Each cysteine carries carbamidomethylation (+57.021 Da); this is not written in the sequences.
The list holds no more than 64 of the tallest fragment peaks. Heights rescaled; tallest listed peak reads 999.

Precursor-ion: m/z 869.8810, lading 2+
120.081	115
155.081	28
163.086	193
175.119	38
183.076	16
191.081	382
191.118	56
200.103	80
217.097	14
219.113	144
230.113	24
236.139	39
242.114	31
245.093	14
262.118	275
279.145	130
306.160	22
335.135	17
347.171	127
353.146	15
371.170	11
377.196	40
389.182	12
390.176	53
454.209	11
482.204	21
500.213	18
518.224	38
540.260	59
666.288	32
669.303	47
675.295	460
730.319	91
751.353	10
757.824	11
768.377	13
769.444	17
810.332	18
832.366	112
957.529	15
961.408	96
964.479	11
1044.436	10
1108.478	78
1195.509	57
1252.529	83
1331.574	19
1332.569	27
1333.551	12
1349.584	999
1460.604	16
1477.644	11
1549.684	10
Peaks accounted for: y1+ 175.119, y2+ 306.160, y3+ 377.196, y4+ 540.260, y5+ 669.303, y6+ 832.366, y7+ 961.408, y8+ 1108.478, y9+ 1195.509, y10+ 1252.529, y11+ 1349.584, y11++ 675.295, y12+ 1477.644, b1+ 191.081, b2+ 262.118, b3+ 390.176, y11-H2O+ 1331.574, y11-H2O++ 666.288, y12-NH3+ 1460.604, y12-H2O++ 730.319, a1+ 163.086, int. PG 155.081, int. AQ 200.103, int. PGS 242.114, int. PGSF 389.182, int. PGSFE 518.224, immonium F 120.081, y11-H2O+ M+1 1332.569
Best hit: (carb)-FAQPGSFEYEYAMR - 99%
Precursor mass error: +1.0 ppm | Cleavages seen: 13 of 13 | Source protein: Non-POU domain-containing octamer-binding protein (NONO, Q15233) | Precursor neutral mass: 1737.747 Da | Stretches of unproven order: none

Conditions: The sample material stems from Homo sapiens. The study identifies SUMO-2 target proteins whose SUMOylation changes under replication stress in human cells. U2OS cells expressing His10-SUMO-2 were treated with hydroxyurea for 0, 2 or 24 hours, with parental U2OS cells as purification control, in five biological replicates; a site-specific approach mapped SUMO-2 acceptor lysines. Proteolysis was carried out with trypsin. Fragmentation by HCD.